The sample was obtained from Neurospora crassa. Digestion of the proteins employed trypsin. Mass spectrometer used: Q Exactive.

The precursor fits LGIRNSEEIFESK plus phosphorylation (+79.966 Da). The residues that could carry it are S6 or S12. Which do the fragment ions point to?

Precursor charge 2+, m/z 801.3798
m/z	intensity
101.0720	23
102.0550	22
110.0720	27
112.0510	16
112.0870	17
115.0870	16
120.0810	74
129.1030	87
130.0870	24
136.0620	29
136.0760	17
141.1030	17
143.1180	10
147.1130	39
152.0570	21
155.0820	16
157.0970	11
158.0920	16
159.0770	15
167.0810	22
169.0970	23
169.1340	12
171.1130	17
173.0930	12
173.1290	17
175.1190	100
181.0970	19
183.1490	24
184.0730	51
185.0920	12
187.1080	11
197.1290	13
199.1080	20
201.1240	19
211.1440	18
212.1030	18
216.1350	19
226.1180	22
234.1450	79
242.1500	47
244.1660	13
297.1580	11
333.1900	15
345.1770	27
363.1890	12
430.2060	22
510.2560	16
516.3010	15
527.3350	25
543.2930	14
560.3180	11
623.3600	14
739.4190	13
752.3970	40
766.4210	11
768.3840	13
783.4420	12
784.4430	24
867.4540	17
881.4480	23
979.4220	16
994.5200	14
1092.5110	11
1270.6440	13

y2 at 234.1450, y4 at 510.2560 and b8 at 979.4220 will fit S6 but will not fit S12. LGIRNS(ph)EEIFESK, with S6 as the site.

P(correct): 99%
Matched peaks: 102.0550 is imm. E, 112.0870 is imm. R-NH3, 120.0810 is imm. F, 129.1030 is y1-H2O, 130.0870 is y1-NH3, 143.1180 is a2, 147.1130 is y1, 171.1130 is b2, 216.1350 is y2-H2O, 234.1450 is y2, 345.1770 is y3-H2O, 363.1890 is y3, 510.2560 is y4, 623.3600 is b6-H3PO4, 881.4480 is b8-H3PO4, 979.4220 is b8, 1092.5110 is b9, 1270.6440 is b11-H3PO4